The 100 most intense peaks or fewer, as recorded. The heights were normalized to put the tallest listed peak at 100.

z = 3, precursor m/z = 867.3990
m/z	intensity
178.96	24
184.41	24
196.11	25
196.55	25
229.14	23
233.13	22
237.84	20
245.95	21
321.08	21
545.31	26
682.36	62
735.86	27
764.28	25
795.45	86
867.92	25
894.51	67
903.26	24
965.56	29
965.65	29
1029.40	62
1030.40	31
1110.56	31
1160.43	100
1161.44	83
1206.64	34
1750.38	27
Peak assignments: y4 545.31, y5 682.36, y6 795.45, y7 894.51, y8 965.56, b9 1029.40, b10 1160.43, b9 13C 1030.40, b10 13C 1161.44
Assignment: (pyro)-QPSMTDRDDMPYTNAVIHEIQR, 90%
Formula: C109H170N32O38S2
Monoisotopic mass: 2599.1795 Da
Share of listed intensity explained: 56%
Protein: Cytochrome P450 2J6-like (LOC115591998, A0A671W4Q3)
Measured neutral mass: 2599.175 Da
Order not fixed by the main ion series: Q1-D9, P11-N14, E19-R22

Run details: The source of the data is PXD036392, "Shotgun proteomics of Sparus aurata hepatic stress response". Sample source (organism): Sparus aurata. The peptides result from digestion with trypsin. Spectra from Q Exactive.